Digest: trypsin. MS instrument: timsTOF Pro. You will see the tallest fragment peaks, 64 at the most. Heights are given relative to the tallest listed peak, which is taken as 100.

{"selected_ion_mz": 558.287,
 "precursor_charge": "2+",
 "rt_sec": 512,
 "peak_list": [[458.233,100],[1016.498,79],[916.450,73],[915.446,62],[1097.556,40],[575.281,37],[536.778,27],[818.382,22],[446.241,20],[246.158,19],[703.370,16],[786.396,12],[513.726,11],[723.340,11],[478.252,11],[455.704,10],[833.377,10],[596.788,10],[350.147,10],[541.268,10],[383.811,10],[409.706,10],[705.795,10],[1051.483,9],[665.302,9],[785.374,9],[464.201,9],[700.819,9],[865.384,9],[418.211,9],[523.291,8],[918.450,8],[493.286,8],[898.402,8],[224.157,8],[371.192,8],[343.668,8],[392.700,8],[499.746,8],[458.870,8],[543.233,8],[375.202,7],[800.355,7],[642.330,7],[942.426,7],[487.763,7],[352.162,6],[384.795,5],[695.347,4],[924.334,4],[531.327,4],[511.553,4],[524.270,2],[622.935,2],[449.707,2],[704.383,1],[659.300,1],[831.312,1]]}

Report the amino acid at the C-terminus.
Arginine [R].

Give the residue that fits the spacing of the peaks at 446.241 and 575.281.
The gap amounts to 129.040; the matching residue is glutamate (E) at residue mass 129.043.

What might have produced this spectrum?
- VTPDKEAEAR (0.99)

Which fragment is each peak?
458.233  y8(2+)
1016.498  y9
915.446  y8
575.281  y5
446.241  y4
246.158  y2
703.370  y6
541.268  PDKEA internal
409.706  y7(2+)
523.291  b5-H2O
371.192  b7(2+)
499.746  y9-H2O(2+)
375.202  y3
524.270  b5-NH3